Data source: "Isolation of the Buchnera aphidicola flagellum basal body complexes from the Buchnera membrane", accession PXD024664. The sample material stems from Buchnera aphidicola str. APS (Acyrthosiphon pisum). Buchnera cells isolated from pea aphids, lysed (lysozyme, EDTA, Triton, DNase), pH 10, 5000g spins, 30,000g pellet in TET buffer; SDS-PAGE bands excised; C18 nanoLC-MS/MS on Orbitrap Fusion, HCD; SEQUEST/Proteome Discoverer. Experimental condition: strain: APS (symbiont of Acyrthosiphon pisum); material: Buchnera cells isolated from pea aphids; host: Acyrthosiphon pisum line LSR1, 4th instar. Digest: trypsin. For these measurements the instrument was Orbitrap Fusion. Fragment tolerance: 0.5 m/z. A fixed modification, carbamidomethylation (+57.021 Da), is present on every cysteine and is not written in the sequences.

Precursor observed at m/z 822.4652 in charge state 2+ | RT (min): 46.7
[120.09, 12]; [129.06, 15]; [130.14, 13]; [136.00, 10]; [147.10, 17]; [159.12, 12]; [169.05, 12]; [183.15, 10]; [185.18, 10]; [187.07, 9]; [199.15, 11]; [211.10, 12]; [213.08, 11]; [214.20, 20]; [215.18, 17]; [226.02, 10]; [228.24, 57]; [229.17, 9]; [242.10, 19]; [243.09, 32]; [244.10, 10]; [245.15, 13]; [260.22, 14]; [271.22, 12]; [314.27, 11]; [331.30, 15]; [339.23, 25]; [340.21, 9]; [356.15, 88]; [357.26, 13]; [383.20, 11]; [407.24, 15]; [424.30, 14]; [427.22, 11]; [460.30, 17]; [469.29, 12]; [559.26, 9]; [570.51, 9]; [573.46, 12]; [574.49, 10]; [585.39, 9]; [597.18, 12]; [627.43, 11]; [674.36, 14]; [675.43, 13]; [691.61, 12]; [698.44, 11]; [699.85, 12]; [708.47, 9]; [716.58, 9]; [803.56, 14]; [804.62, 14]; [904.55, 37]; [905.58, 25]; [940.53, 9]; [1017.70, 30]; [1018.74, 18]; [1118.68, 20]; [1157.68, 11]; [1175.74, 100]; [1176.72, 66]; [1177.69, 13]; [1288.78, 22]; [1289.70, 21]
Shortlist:
1) LNQIGTLTETLEAIK	confident, 99%
Mods: none
Elemental formula: C72H126N18O25
Theoretical neutral mass: 1642.9142 Da
Error: +1.0 ppm
Intensity explained: 60%
Precursor neutral mass: 1642.916 Da
Labelled peaks:
ion	m/z
y11	1175.74
b3	356.15
y11 isotope	1176.72
b2	228.24
y8	904.55
y9	1017.70
b3-NH3	339.23
y8 isotope	905.58
y12	1288.78
y12 isotope	1289.70
y10	1118.68
y9 isotope	1018.74
y1	147.10
y4	460.30
y3	331.30
y1-H2O	129.06
y7	803.56
y2	260.22
y6	674.36
b3 isotope	357.26
y5	573.46
b2-NH3	211.10
b4	469.29
b6	627.43
y11-H2O	1157.68
y3-NH3	314.27